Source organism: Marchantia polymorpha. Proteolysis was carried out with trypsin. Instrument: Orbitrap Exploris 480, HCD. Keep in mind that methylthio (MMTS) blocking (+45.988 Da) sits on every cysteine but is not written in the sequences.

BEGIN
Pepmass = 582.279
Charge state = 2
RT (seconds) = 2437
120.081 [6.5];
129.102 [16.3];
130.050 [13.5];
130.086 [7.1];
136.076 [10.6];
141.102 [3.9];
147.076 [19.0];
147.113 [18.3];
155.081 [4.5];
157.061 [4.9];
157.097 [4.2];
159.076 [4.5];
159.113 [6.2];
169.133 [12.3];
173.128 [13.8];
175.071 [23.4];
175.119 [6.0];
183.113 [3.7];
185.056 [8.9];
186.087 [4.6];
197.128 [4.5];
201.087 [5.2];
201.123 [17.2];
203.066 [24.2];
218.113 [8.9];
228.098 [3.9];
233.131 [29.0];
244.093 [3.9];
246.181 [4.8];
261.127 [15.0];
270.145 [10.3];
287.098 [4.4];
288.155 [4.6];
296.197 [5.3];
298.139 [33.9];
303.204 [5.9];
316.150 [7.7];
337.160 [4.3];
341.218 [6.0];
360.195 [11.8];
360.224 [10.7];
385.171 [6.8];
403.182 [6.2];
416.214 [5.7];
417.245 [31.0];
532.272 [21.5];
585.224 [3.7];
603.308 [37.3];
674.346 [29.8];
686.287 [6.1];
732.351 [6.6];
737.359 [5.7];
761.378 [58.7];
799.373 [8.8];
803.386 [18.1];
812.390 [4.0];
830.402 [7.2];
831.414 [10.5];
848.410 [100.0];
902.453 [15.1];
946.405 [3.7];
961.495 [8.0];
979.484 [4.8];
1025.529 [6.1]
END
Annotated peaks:
- 129.102: y1-H2O
- 130.086: y1-NH3
- 147.113: y1
- 157.097: int GV
- 159.076: int SA
- 173.128: int SL-CO
- 175.071: a2
- 183.113: int SL-H2O
- 185.056: b2-H2O
- 201.123: int SL
- 203.066: b2
- 244.093: int ADG
- 246.181: y2
- 287.098: int DGGG
- 288.155: a3
- 298.139: b3-H2O
- 303.204: y3
- 316.150: b3
- 360.224: y4
- 385.171: b4-H2O
- 403.182: b4
- 417.245: y5
- 532.272: y6
- 603.308: y7
- 674.346: y8
- 761.378: y9
- 830.402: y10-H2O
- 848.410: y10
- 961.495: y11
Sequence: DSLSSAADGGGVK - 99%
Molecular formula: C46H78N14O21
Calculated mass: 1162.5466 Da
Bond coverage: 11 of 12
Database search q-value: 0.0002
Neutral mass: 1162.543 Da